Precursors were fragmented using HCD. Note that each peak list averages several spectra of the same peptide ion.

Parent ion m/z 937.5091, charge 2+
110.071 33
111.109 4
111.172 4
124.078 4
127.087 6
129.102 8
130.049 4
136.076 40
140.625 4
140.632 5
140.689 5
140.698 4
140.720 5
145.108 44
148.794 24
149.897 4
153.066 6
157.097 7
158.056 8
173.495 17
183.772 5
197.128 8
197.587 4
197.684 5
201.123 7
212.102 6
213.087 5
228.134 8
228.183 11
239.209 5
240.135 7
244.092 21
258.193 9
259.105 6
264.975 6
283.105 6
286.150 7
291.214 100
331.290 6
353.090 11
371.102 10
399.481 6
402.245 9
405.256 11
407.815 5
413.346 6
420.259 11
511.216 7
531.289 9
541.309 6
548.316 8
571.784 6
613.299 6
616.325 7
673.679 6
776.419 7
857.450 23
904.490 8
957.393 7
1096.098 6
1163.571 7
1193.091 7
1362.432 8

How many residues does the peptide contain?
Residue count: 13.

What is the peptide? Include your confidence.
(itraq4)-INEELNIQVEQEK(itraq4)
Estimated confidence: confident

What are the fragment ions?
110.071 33 unassigned
111.109 4 unassigned
111.172 4 unassigned
124.078 4 unassigned
127.087 6 unassigned
129.102 8 unassigned
130.049 4 unassigned
136.076 40 unassigned
140.625 4 unassigned
140.632 5 unassigned
140.689 5 unassigned
140.698 4 unassigned
140.720 5 unassigned
145.108 44 whole tag
148.794 24 unassigned
149.897 4 unassigned
153.066 6 unassigned
157.097 7 unassigned
158.056 8 unassigned
173.495 17 unassigned
183.772 5 unassigned
197.128 8 unassigned
197.587 4 unassigned
197.684 5 unassigned
201.123 7 unassigned
212.102 6 unassigned
213.087 5 unassigned
228.134 8 unassigned
228.183 11 unassigned
239.209 5 unassigned
240.135 7 unassigned
244.092 21 unassigned
258.193 9 b1
259.105 6 unassigned
264.975 6 unassigned
283.105 6 unassigned
286.150 7 unassigned
291.214 100 y1
331.290 6 unassigned
353.090 11 unassigned
371.102 10 unassigned
399.481 6 unassigned
402.245 9 y2-H2O
405.256 11 unassigned
407.815 5 unassigned
413.346 6 unassigned
420.259 11 y2
511.216 7 unassigned
531.289 9 y3-NH3
541.309 6 unassigned
548.316 8 y3
571.784 6 unassigned
613.299 6 b4-NH3
616.325 7 unassigned
673.679 6 unassigned
776.419 7 y5
857.450 23 b6
904.490 8 y6
957.393 7 unassigned
1096.098 6 unassigned
1163.571 7 unassigned
1193.091 7 unassigned
1362.432 8 unassigned

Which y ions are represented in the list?
y1, y2, y3, y5 and y6.

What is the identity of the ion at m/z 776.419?
Identity of m/z 776.419: y5 - the last 5 residues (VEQEK), charge 1+.

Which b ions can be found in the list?
b1 and b6.